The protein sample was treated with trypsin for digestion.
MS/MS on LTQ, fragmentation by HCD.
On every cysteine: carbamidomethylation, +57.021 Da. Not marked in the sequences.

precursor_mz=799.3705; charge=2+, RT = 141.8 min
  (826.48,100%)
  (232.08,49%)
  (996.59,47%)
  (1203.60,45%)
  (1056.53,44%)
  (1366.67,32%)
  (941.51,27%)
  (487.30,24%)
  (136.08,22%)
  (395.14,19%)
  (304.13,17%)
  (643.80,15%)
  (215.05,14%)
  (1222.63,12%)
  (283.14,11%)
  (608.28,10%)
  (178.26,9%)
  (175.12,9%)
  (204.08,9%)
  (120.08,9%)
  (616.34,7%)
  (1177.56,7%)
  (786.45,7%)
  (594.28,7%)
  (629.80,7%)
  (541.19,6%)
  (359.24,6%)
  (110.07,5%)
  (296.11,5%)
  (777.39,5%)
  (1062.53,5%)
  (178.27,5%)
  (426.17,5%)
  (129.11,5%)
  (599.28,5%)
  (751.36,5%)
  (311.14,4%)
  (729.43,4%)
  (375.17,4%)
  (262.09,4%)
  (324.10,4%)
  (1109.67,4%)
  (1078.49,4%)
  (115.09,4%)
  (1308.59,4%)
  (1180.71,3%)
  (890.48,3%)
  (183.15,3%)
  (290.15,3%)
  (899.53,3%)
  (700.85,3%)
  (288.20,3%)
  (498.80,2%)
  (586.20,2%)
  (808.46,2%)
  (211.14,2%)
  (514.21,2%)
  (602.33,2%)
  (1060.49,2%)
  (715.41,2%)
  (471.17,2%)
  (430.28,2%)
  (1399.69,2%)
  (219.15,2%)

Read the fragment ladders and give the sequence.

Since the precursor at m/z 799.3705 has charge 2+, its neutral mass is 1596.726 Da.

y ladder (C-terminus first), start = water + proton (19.018):
y1 175.12: +156.10 = R
y2 288.20: +113.08 = L/I
y3 359.24: +71.04 = A
y4 430.28: +71.04 = A
y5 487.30: +57.02 = G
y6 616.34: +129.04 = E
y7 729.43: +113.09 = L/I
y8 826.48: +97.05 = P
y9 941.51: +115.03 = D
y10 1056.53: +115.02 = D
y11 1203.60: +147.07 = F
y12 1366.67: +163.07 = Y
MH+ - last y ion: 231.06 = maybe A + C(+57.02); order not shown

We read the b series from the N-terminus, starting from a proton (1.007):
b2 232.08: +231.07 = maybe A + C(+57.02); order not shown
b3 395.14: +163.06 = Y

What the steps support is (231.07 Da)YFDDPLEGAALR; they leave the rest open. I and L are not distinguished.

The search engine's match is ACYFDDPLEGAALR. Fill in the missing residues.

- AC[Carbamidomethyl]: calculated 231.068, observed 231.07
Whole peptide: calculated 1596.724 Da, measured 1596.726.

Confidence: 99%
Interpreted peaks: 120.08 imm. F; 136.08 imm. Y; 175.12 y1; 183.15 internal-PL-CO; 204.08 a2; 211.14 internal-PL; 232.08 b2; 283.14 internal-YF-CO; 288.20 y2; 296.11 internal-CY-CO; 311.14 internal-YF; 324.10 internal-CY; 359.24 y3; 395.14 b3; 426.17 internal-YFD; 430.28 y4; 471.17 internal-CYF; 487.30 y5; 541.19 internal-YFDD; 586.20 internal-CYFD; 616.34 y6; 729.43 y7; 808.46 y8-H2O; 826.48 y8; 941.51 y9; 1056.53 y10; 1203.60 y11; 1366.67 y12
Probable second peptide in the scan: IGEWHQPETHAIPLAIDAALGR, 3+, precursor 799.09. Ions: 602.33 y6; 715.41 y7; 751.36 b6; 786.45 y8; 899.53 y9; 996.59 y10; 1078.49 b9; 1109.67 y11; 1180.71 y12; 1399.69 b12